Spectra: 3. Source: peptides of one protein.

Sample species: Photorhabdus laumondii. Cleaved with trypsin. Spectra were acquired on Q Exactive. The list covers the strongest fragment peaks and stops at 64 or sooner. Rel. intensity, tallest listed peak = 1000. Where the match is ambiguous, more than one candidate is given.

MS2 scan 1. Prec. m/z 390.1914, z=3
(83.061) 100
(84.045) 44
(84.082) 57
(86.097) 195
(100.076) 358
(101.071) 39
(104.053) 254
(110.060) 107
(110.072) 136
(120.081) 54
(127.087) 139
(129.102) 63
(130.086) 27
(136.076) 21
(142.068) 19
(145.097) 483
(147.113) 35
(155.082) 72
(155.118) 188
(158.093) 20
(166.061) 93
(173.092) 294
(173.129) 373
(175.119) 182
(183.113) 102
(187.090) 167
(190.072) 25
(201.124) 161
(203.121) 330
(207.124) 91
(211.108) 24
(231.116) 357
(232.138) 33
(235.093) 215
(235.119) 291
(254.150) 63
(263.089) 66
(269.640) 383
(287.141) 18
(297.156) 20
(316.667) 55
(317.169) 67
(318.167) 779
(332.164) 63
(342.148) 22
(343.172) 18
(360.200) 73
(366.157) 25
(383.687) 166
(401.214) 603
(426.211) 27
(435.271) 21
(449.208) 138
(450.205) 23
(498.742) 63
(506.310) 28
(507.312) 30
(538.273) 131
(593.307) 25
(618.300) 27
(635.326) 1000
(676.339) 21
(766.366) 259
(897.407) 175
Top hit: ATVMMPHPER 0.99
Ions assigned: 175.119: y1; 401.214: y3; 538.273: y4; 269.640: y4²⁺; 635.326: y5; 318.167: y5²⁺; 766.366: y6; 383.687: y6²⁺; 897.407: y7; 449.208: y7²⁺; 498.742: y8²⁺; 173.092: b2; 158.093: y1-NH3; 618.300: y5-NH3; 155.082: b2-H2O; 254.150: b3-H2O; 145.097: a2; 173.129: internal-TV-CO; 183.113: internal-TV-H2O; 201.124: internal-TV; 203.121: internal-VM-CO; 207.124: internal-PH-CO; 231.116: internal-VM; 235.093: internal-MM-CO; 235.119: internal-PH; 263.089: internal-MM; 332.164: internal-TVM; 366.157: internal-MPH; 84.045: imm. E-H2O; 104.053: imm. M; 110.072: imm. H

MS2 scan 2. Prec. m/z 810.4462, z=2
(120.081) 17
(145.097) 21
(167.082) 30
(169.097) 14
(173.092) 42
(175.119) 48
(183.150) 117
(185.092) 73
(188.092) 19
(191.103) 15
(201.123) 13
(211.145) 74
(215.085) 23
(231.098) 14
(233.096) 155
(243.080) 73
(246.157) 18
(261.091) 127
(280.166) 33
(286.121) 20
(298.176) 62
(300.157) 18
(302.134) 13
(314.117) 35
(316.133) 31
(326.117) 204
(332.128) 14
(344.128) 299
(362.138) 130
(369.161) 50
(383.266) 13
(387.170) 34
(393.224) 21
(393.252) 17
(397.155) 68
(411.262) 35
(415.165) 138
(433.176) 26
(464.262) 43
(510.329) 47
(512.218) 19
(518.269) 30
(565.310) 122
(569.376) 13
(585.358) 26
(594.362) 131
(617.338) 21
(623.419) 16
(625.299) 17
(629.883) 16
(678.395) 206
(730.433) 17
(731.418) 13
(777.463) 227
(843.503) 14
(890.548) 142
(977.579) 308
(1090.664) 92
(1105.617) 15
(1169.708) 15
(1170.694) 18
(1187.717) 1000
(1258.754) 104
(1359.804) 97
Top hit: EMTAPLSLVITAFAR 0.99
Ions assigned: 175.119: y1; 246.157: y2; 393.224: y3; 464.262: y4; 565.310: y5; 678.395: y6; 777.463: y7; 890.548: y8; 977.579: y9; 1090.664: y10; 1187.717: y11; 594.362: y11²⁺; 1258.754: y12; 629.883: y12²⁺; 1359.804: y13; 261.091: b2; 362.138: b3; 433.176: b4; 1169.708: y11-H2O; 1170.694: y11-NH3; 585.358: y11-H2O²⁺; 243.080: b2-H2O; 344.128: b3-H2O; 415.165: b4-H2O; 512.218: b5-H2O; 625.299: b6-H2O; 233.096: a2; 145.097: internal-TA-CO; 169.097: internal-AP; 173.092: internal-TA; 183.150: internal-PL-CO; 201.123: internal-LS; 211.145: internal-PL; 280.166: internal-PLS-H2O; 298.176: internal-PLS; 411.262: internal-PLSL; 510.329: internal-PLSLV; 623.419: internal-PLSLVI; 120.081: imm. F

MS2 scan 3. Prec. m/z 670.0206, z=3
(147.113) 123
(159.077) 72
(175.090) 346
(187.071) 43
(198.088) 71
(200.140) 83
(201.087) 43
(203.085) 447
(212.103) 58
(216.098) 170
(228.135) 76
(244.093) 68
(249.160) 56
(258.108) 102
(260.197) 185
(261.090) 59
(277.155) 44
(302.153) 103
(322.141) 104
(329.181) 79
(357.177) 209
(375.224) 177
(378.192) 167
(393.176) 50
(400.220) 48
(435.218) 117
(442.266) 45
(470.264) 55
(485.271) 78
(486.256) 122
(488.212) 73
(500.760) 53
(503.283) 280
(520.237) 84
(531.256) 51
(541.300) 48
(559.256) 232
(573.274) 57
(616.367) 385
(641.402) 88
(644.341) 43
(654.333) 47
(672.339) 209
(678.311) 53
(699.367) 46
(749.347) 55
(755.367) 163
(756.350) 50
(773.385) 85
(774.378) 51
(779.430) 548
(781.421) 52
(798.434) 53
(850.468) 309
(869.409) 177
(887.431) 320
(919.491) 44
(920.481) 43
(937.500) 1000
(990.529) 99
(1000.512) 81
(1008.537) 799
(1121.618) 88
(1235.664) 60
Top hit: MAVGEALTNIASAYIQDLK 0.99
Ions assigned: 147.113: y1; 260.197: y2; 375.224: y3; 503.283: y4; 616.367: y5; 779.430: y6; 850.468: y7; 937.500: y8; 1008.537: y9; 1121.618: y10; 1235.664: y11; 203.085: b2; 302.153: b3; 559.256: b6; 672.339: b7; 773.385: b8; 887.431: b9; 1000.512: b10; 485.271: y4-H2O; 486.256: y4-NH3; 919.491: y8-H2O; 920.481: y8-NH3; 990.529: y9-H2O; 654.333: b7-H2O; 175.090: a2; 531.256: a6; 644.341: a7; 159.077: internal-AS; 187.071: internal-GE; 198.088: internal-TN-H2O; 200.140: internal-NI-CO; 201.087: internal-EA; 216.098: internal-TN; 228.135: internal-NI; 244.093: internal-QD; 249.160: internal-YI-CO; 258.108: internal-GEA; 277.155: internal-YI; 322.141: internal-SAY; 329.181: internal-LTN; 357.177: internal-IQD; 393.176: internal-ASAY; 400.220: internal-ALTN; 435.218: internal-SAYI; 442.266: internal-LTNI; 470.264: internal-IQDL; 520.237: internal-YIQD; 774.378: b8 M+1

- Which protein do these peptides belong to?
  Phosphoribosylformylglycinamidine synthase (purL, Q7N1Z4).

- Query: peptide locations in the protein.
  MAVGEALTNIASAYIQDLK (713-731), EMTAPLSLVITAFAR (792-806), ATVMMPHPER (1254-1263).

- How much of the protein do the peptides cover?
  The covered part amounts to 44 of 1295 residues (3%).